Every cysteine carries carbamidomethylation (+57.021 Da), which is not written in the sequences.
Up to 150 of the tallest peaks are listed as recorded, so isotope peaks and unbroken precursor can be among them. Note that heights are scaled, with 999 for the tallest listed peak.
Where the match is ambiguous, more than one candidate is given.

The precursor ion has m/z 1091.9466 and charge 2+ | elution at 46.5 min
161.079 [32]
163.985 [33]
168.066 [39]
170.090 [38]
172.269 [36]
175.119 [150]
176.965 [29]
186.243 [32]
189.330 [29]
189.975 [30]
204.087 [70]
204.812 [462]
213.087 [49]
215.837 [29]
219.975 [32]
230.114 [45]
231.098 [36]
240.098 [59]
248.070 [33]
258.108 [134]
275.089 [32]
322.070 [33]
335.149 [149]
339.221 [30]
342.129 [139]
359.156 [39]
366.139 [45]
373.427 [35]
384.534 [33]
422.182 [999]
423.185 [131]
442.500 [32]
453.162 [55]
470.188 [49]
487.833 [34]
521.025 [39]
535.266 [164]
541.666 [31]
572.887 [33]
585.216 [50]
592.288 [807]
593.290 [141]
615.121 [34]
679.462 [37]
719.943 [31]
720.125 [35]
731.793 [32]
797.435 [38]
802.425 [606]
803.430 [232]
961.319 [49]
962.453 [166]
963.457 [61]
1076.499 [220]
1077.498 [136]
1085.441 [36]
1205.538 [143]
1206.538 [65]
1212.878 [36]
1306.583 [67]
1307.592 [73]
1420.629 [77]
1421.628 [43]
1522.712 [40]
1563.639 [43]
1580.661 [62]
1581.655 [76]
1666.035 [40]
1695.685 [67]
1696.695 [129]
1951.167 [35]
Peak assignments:
  175.12 y1
  335.15 y2
  422.18 y3
  535.27 y4
  592.29 y5
  802.43 y7
  962.45 y8
  1076.50 y9
  1205.54 y10
  1306.58 y11
  1420.63 y12
  1580.66 y13
  1695.69 y14
  258.11 b2
  359.16 b3
  1563.64 y13-NH3
  240.10 b2-H2O
  342.13 b3-NH3
  470.19 b4-H2O
  585.22 b5-H2O
  961.32 b8-NH3
  230.11 a2
  213.09 internal ET-H2O
  231.10 internal ET
  248.07 internal SC
  423.19 y3 13C
  593.29 y5 13C
  803.43 y7 13C
  963.46 y8 13C
  1077.50 y9 13C
  1206.54 y10 13C
  1307.59 y11 13C
  1421.63 y12 13C
  1581.66 y13 13C
  1696.70 y14 13C
Candidates, best first:
1) QETEDCNTENCPIGISCR (confidence 99%)
Modified residues: only the fixed ones | Formula: C83H135N27O36S3 | Calculated mass: 2181.8725 Da | Share of listed intensity explained: 76% | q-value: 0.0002 | Order taken from the database: Q1-E2, P12-I13

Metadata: Proteolysis was carried out with trypsin. The experiment used Q Exactive as its mass spectrometer.